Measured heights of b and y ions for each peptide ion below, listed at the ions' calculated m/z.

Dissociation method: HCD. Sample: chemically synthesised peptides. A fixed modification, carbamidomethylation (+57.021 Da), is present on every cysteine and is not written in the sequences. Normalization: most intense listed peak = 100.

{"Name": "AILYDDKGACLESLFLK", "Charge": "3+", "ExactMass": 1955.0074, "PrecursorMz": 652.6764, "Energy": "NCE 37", "peak_list": [[147.1128,50,"y1"],[185.1284,100,"b2"],[260.1969,39,"y2"],[298.2125,16,"b3"],[407.2653,33,"y3"],[520.3494,6,"y4"],[607.3813,24,"y5"],[633.3497,19,"y11++"],[690.8632,16,"y12++"],[736.4240,15,"y6"],[748.3767,14,"y13++"],[829.9084,24,"y14++"],[849.5081,7,"y7"],[886.4504,7,"y15++"],[1009.5387,20,"y8"],[1080.5758,16,"y9"],[1137.5973,67,"y10"],[1265.6923,4,"y11"]]}

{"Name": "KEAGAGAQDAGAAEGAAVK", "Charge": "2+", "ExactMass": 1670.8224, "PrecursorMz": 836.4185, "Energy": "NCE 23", "peak_list": [[147.1128,9,"y1"],[246.1812,10,"y2"],[317.2183,7,"y3"],[329.1819,7,"b3"],[445.2769,21,"y5"],[457.2405,16,"b5"],[585.2991,18,"b7"],[642.7944,7,"b15++"],[678.3129,26,"b16++"],[707.8497,35,"y17++"],[713.3577,8,"b8"],[713.8315,46,"b17++"],[763.3657,35,"b18++"],[772.3710,48,"y18++"],[773.4152,17,"y9"],[828.3846,100,"b9"],[844.4523,67,"y10"],[959.4792,23,"y11"],[1027.4803,9,"b12"],[1087.5378,19,"y12"],[1215.5964,19,"y14"],[1227.5601,19,"b14"],[1343.6550,8,"y16"],[1426.6558,15,"b17"],[1525.7241,9,"b18"]]}

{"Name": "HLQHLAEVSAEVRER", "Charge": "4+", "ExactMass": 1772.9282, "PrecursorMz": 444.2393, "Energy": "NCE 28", "peak_list": [[175.1190,5,"y1"],[251.1503,5,"b2"],[258.6375,17,"b4++"],[280.1692,20,"y4++"],[315.1795,15,"b5++"],[350.6981,10,"b6++"],[379.2088,6,"b3"],[380.2090,2,"y6++"],[415.2194,10,"b7++"],[420.2299,2,"y11+++"],[423.7250,12,"y7++"],[464.7536,4,"b8++"],[465.9161,4,"y12+++"],[473.2592,20,"y8++"],[508.2696,2,"b9++"],[508.6024,1,"y13+++"],[516.2678,37,"b4"],[537.7805,44,"y9++"],[546.2971,5,"y14+++"],[559.3311,2,"y4"],[573.2991,100,"y10++"],[608.3094,2,"b11++"],[629.3518,1,"b5"],[629.8411,17,"y11++"],[698.3706,3,"y12++"],[829.4315,4,"b7"]]}

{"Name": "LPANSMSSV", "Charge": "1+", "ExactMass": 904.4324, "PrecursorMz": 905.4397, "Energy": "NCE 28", "peak_list": [[205.1183,4,"y2"],[211.1441,29,"b2"],[282.1812,17,"b3"],[292.1503,7,"y3"],[396.2242,66,"b4"],[423.1908,7,"y4"],[483.2562,55,"b5"],[510.2228,5,"y5"],[614.2966,57,"b6"],[624.2657,17,"y6"],[695.3029,6,"y7"],[701.3287,43,"b7"],[788.3607,21,"b8"],[792.3557,100,"y8"]]}

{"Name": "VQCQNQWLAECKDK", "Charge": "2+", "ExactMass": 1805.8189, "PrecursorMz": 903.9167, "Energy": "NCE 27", "peak_list": [[147.1128,2,"y1"],[228.1343,34,"b2"],[262.1397,10,"y2"],[388.1649,13,"b3"],[390.2347,7,"y3"],[516.2235,6,"b4"],[550.2654,32,"y4"],[630.2664,7,"b5"],[679.3079,26,"y5"],[750.3451,49,"y6"],[758.3250,12,"b6"],[790.3532,100,"y12++"],[830.8640,6,"b13++"],[854.3825,29,"y13++"],[863.4291,36,"y7"],[944.4043,11,"b7"],[1049.5084,33,"y8"],[1057.4884,9,"b8"],[1128.5255,6,"b9"],[1177.5670,11,"y9"],[1257.5681,4,"b10"],[1291.6100,18,"y10"],[1419.6686,10,"y11"],[1579.6992,14,"y12"]]}

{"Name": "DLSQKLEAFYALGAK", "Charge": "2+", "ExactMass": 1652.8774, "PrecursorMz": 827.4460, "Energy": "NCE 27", "peak_list": [[147.1128,66,"y1"],[218.1499,18,"y2"],[229.1183,58,"b2"],[275.1714,51,"y3"],[316.1503,10,"b3"],[388.2554,18,"y4"],[444.2089,16,"b4"],[459.2926,18,"y5"],[516.7717,11,"b9++"],[605.8452,13,"y11++"],[622.3559,20,"y6"],[669.8745,25,"y12++"],[685.3879,38,"b6"],[713.3904,79,"y13++"],[769.4243,25,"y7"],[769.9325,40,"y14++"],[814.4305,14,"b7"],[840.4614,51,"y8"],[969.5040,85,"y9"],[1032.5360,16,"b9"],[1082.5880,100,"y10"],[1210.6830,47,"y11"]]}